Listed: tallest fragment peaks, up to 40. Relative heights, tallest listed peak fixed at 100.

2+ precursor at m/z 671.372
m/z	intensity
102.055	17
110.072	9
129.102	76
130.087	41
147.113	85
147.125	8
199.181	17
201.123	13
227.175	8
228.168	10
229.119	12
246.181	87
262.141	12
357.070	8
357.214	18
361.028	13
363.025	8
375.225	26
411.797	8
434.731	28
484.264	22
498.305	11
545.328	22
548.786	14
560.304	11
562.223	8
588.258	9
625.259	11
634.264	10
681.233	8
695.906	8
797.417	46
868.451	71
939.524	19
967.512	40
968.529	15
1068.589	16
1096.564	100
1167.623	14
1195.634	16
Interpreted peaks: y1 +K at 147.113, y2 +V at 246.181, y3 +E at 375.225, y5 +AV at 545.328, b2 +LI at 227.175, b4 +RD at 498.305, b7 +SPD at 797.417, b8 +A at 868.451, b8^2 at 434.731, b9 +V at 967.512, b9^2 at 484.264, b10 +E at 1096.564, b10^2 at 548.786, b11 +V at 1195.634, y1-18 at 129.102, y1-17 at 130.087, y2-18 at 228.168, y3-18 at 357.214, a2 at 199.181, a9 at 939.524, internal VE-28 at 201.123, internal VE at 229.119, E immonium at 102.055
Best match: LIRDSPDAVEVK
ID confidence: 0.99
Formula: C58H100N16O20
Matched intensity: 82%
Bonds covered: 7 of 11
Organism: Mus musculus
Observed mass: 1340.729 Da

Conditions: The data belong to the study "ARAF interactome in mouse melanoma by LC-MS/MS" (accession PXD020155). The material is from Mus musculus. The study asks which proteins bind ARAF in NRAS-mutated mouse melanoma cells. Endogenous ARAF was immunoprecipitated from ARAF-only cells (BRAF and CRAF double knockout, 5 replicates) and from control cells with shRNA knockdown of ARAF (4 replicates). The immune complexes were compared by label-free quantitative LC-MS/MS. Experimental condition: strain: NRAS-mutated mouse melanoma cells; material: cultured melanoma cells; medium: HAM F-12 with 10% fetal bovine serum; extract: anti-ARAF immunoprecipitation, on-bead tryptic digest. Peptides were generated by digestion with trypsin. Acquisition details: instrument Q Exactive HF-X, fragmentation HCD.